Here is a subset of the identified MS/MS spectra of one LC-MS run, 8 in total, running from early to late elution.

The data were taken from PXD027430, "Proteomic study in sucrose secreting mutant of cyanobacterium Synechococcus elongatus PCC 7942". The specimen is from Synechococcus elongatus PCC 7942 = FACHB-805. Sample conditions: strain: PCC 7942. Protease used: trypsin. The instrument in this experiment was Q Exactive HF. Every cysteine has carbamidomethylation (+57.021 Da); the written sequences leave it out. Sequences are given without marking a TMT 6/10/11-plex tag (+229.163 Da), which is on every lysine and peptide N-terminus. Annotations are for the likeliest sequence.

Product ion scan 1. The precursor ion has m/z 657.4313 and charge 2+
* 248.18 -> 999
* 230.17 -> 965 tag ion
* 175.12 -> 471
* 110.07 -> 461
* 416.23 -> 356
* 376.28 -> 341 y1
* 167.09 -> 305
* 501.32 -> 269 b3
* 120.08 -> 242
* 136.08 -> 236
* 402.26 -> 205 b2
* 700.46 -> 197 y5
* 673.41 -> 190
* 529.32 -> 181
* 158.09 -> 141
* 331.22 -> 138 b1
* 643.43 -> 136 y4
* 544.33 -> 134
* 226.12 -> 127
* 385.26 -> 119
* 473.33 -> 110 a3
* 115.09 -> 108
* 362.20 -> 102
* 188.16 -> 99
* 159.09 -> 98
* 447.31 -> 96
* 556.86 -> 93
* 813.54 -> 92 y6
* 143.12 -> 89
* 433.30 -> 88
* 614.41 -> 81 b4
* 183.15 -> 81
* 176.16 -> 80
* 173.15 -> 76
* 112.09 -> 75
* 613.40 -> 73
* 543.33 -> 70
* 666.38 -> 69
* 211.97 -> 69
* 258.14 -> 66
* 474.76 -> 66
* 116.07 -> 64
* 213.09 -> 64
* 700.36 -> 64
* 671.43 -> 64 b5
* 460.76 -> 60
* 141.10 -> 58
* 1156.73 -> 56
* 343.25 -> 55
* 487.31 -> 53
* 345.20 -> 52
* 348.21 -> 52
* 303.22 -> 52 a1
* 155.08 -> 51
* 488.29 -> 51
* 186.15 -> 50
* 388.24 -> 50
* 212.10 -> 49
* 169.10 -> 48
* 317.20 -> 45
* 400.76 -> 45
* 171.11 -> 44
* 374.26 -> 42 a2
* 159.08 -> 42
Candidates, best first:
* TAVIGPGLK (99%)
Modified residues: only the fixed ones

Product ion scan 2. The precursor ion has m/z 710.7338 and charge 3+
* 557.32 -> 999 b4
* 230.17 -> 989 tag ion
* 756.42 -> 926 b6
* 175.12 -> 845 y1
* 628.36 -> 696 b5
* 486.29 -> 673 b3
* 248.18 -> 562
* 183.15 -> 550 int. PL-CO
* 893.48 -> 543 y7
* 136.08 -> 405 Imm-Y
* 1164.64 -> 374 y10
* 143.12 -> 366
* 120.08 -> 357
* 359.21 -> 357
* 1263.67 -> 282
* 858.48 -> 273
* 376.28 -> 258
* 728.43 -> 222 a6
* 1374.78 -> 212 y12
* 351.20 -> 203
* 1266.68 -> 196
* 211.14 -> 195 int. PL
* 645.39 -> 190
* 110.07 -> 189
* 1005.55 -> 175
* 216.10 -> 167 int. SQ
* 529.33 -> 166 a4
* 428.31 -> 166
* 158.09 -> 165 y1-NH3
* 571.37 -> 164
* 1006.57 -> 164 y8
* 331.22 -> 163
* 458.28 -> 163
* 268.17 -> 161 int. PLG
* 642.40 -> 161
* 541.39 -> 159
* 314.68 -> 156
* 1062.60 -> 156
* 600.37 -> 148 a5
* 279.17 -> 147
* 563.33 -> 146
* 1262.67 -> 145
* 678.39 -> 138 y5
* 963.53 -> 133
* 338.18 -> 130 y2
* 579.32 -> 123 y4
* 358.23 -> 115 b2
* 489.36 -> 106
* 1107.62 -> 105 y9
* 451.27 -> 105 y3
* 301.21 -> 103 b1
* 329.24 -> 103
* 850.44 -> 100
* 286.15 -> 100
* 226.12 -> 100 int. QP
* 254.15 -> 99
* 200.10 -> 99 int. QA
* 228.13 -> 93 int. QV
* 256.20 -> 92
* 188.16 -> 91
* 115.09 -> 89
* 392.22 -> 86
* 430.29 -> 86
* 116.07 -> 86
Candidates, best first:
* AGQAAQPLGTISQVQLYR (99%)
Modified residues: only the fixed ones
Another precursor seems to contribute: EVLASEFLQR (2+, m/z 710.90): b2 458.28, y4 563.33, b3 571.37, b4 642.40, y7 850.44, b6 858.48, y8 963.53, b7 1005.55, y9 1062.60

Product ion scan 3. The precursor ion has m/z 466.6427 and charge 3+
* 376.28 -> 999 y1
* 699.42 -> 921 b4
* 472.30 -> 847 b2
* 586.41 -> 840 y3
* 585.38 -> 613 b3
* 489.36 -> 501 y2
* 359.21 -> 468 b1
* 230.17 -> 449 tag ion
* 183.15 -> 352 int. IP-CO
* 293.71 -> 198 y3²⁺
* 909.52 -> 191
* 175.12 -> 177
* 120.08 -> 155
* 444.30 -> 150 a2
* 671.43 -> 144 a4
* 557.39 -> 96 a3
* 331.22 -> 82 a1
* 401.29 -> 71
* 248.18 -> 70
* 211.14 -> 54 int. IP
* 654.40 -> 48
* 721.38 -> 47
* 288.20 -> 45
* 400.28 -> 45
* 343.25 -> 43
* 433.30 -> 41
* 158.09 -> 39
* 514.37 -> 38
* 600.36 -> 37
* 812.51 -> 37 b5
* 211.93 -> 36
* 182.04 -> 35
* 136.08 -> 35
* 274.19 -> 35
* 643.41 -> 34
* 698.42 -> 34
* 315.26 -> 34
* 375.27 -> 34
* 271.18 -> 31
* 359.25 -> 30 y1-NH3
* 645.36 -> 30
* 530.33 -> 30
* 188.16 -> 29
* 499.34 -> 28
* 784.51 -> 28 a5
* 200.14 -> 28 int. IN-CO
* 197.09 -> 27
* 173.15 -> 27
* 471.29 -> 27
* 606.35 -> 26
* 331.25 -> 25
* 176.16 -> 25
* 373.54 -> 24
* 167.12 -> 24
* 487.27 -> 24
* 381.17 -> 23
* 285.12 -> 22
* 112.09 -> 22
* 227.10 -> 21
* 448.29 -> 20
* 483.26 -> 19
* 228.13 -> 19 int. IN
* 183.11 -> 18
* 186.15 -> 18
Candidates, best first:
* ELINIPIK (99%)
Modified residues: only the fixed ones

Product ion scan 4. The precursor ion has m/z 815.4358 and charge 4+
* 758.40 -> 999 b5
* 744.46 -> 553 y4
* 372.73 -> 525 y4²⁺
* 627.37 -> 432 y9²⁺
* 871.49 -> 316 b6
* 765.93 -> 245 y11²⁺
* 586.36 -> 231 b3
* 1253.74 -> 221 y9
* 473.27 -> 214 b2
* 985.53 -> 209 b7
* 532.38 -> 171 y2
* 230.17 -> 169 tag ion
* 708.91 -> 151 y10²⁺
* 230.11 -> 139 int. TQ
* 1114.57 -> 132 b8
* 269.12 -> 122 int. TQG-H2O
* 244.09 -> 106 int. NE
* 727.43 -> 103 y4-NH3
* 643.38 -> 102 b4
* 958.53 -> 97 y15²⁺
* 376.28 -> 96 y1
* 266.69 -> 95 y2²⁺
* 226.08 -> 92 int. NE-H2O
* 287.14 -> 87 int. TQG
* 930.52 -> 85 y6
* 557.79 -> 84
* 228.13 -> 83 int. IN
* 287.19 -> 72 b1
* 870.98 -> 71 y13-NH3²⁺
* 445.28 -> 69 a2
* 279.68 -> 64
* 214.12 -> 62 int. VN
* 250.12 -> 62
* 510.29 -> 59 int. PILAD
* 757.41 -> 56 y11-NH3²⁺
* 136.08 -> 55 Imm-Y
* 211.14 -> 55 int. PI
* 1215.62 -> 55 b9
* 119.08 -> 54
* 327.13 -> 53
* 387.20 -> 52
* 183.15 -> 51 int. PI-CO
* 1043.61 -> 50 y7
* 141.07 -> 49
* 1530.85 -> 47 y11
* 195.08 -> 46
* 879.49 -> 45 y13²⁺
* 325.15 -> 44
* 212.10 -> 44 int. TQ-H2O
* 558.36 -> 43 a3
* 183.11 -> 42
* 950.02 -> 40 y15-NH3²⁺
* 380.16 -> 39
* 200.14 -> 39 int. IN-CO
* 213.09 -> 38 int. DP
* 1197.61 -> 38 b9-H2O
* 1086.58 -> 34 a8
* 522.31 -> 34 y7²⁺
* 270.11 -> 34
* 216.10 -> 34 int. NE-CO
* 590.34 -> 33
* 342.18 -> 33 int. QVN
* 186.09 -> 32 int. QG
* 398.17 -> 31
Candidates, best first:
* GWIGDINETQGTQVNYPILADPDRK (99%)
Modified residues: only the fixed ones

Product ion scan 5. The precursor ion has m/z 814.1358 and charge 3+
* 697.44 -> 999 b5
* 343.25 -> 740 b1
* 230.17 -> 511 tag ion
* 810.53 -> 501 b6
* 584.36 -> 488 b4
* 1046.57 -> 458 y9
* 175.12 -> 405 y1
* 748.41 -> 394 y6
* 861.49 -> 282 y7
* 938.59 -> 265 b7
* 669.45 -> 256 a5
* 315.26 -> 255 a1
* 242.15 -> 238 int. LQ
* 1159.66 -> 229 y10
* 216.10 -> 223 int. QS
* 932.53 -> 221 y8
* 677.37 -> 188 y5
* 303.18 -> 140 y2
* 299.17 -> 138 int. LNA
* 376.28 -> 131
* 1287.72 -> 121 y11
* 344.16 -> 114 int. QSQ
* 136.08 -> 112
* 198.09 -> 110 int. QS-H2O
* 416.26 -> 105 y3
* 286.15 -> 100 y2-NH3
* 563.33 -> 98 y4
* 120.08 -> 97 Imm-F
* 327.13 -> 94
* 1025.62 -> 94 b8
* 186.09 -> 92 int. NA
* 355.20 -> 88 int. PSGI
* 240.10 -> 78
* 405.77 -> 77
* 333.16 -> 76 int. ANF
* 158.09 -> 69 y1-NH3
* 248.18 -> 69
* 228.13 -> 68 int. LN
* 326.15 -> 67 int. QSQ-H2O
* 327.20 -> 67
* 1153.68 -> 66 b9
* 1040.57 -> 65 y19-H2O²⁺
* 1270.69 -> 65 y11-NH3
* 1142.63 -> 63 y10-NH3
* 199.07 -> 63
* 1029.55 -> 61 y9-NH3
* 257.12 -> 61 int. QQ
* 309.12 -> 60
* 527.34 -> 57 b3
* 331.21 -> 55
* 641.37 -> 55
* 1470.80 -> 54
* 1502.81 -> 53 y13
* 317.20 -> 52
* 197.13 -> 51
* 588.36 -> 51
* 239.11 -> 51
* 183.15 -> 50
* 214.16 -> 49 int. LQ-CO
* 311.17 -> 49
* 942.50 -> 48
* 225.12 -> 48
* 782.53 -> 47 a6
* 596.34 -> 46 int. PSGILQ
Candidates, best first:
* IPSGILQSQQLNALANFLQR (99%)
Modified residues: only the fixed ones

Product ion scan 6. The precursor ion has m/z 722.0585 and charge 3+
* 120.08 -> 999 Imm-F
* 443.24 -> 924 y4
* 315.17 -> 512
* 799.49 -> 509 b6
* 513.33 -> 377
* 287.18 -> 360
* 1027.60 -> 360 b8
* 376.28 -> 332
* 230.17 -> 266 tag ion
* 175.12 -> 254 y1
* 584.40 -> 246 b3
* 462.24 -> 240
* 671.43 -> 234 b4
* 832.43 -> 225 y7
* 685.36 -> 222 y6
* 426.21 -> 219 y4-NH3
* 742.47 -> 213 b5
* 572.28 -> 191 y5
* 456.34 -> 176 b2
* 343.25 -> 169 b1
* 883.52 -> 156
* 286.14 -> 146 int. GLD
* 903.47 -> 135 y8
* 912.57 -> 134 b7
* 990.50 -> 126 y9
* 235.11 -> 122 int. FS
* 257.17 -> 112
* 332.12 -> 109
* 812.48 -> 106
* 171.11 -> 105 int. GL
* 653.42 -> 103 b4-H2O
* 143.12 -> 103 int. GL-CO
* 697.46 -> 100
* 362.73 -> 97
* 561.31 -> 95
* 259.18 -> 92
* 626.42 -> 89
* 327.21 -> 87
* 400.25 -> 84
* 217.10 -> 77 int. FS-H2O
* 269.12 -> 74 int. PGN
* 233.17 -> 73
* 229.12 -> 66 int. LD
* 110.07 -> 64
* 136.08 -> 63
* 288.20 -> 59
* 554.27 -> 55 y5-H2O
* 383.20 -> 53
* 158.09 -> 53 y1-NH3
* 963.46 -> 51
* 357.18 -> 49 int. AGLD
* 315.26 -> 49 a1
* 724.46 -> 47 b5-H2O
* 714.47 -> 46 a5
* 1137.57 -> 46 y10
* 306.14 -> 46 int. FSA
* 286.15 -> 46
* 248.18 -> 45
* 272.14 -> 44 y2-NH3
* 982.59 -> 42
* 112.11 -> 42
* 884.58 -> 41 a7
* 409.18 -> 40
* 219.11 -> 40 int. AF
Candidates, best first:
* LLQSAGLDFSAFLEPGNR (99%)
Modified residues: only the fixed ones

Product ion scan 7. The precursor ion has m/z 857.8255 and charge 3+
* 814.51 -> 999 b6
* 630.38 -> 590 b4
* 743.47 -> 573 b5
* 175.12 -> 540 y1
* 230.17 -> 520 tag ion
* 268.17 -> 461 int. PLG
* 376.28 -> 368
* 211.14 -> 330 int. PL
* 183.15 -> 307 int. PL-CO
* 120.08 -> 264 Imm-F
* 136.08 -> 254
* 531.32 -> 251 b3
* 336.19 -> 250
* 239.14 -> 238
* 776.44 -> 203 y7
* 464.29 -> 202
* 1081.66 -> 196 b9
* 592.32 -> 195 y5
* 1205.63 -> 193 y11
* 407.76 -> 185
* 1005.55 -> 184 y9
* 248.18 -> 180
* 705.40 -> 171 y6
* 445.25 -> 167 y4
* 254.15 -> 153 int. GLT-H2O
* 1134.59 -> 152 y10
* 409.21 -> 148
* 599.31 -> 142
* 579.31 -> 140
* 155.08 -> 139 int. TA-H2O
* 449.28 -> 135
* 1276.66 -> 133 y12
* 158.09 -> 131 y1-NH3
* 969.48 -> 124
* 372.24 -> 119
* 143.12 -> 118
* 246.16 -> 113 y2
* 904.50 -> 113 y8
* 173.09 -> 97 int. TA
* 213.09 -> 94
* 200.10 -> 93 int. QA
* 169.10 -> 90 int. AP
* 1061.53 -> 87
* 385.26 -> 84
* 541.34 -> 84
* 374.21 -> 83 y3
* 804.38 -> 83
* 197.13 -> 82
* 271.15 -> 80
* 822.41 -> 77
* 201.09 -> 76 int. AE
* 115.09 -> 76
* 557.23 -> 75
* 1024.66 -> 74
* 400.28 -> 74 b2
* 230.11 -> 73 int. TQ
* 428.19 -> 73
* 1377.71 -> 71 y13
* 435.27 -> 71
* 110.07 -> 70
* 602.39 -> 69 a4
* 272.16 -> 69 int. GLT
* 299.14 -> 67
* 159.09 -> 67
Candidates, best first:
* GLMVIAPLGLTAAETQALFAQAR (99%)
Modified residues: only the fixed ones

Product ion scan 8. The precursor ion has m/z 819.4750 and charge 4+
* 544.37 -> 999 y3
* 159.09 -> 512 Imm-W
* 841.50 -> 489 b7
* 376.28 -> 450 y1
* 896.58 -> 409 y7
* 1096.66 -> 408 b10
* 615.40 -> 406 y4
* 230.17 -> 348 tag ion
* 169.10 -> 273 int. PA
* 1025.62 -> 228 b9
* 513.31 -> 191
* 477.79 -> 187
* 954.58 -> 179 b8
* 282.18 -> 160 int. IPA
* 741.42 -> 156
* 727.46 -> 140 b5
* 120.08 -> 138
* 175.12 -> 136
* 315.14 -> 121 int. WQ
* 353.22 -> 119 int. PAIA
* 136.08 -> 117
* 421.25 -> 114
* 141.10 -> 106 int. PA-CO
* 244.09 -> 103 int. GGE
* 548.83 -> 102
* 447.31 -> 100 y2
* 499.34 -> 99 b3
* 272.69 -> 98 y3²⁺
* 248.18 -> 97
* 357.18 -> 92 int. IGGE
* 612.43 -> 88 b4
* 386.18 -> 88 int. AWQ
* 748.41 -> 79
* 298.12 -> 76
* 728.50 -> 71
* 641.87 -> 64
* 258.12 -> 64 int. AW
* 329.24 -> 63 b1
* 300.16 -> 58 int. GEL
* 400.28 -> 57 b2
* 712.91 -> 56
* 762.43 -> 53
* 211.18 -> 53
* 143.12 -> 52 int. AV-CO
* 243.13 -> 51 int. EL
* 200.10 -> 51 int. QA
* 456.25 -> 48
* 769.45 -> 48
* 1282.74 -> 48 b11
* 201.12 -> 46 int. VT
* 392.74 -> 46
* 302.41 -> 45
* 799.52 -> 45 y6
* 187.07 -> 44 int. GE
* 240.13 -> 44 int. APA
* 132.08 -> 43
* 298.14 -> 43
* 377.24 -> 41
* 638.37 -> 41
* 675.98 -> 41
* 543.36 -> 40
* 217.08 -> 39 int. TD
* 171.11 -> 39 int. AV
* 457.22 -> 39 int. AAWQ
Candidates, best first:
* VAVLDGGLAAWQAIGGELVTDIPAIAPAK (99%)
Modified residues: only the fixed ones